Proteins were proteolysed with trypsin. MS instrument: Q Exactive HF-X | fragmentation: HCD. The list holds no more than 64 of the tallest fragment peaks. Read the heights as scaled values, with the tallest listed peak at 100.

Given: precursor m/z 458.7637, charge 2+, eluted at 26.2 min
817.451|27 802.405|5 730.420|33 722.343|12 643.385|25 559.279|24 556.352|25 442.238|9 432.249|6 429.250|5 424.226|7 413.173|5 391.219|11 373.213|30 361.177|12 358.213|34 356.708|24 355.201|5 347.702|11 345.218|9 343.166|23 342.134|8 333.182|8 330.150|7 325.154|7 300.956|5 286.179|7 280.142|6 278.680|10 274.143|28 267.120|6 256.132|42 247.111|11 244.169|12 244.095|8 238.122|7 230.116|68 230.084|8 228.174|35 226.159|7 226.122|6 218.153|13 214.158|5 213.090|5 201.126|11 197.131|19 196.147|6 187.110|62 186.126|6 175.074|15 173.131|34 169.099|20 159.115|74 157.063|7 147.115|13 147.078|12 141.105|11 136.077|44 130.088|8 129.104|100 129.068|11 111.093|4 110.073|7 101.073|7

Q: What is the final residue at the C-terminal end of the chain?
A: Asparagine (N).

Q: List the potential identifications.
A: VSSSVVKPN [0.99]

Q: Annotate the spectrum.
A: 147.078 int. SS-CO, 157.063 int. SS-H2O, 159.115 a2, 169.099 b2-H2O, 175.074 int. SS, 187.110 b2, 213.090 y2-NH3, 226.159 int. KP, 228.174 int. VK, 230.116 y2, 256.132 b3-H2O, 274.143 b3, 278.680 y5²⁺, 286.179 int. SVV, 333.182 a4, 343.166 b4-H2O, 356.708 y7-H2O²⁺, 358.213 y3, 361.177 b4, 373.213 int. SSVV, 442.238 b5-H2O, 556.352 y5, 643.385 y6, 730.420 y7, 817.451 y8

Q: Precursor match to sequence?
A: Computed m/z 458.7585, giving +11.2 ppm error.

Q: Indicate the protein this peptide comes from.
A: Large ribosomal subunit protein uL30 (rpmD, A0AB35G0S4, Leuconostoc gelidum), residues 31 to 39.

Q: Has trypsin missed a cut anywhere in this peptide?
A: None were missed.